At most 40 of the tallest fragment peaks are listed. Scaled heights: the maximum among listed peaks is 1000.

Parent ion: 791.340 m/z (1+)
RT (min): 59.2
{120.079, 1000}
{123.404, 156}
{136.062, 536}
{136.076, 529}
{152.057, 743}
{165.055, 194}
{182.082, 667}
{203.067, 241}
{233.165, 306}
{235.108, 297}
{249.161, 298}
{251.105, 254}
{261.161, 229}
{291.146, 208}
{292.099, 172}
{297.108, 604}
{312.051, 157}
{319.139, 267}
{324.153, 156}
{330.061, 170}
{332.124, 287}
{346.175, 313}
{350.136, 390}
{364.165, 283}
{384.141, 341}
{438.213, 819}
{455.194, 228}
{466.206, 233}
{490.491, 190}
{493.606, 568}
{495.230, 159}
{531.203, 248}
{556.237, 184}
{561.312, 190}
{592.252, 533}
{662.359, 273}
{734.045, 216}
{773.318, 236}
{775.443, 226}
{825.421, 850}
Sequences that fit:
1) GFGGFGSY, probability 0.90
Mods: none; Elemental formula: C38H46N8O11; Calculated mass: 790.3286 Da; Share of listed intensity explained: 36%; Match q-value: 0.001; Protein match: Heterogeneous nuclear ribonucleoprotein A0 (HNRNPA0, Q13151); Protein positions: 251-258; Order not shown by the fragments: G1-G4, G6-S7
Peak labels: immonium F (120.079); a5+ (438.213); y1+ (182.082); b7-H2O+ (592.252); immonium Y (136.076); b4+ (319.139); y2-H2O+ (251.105); parent-H2O+ (773.318); b5+ (466.206); y4-H2O+ (455.194); a4+ (291.146)

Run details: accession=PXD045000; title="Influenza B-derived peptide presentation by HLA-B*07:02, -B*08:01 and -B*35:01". The sample is from Homo sapiens. Undigested sample; no protease applied. The instrument used was Q Exactive.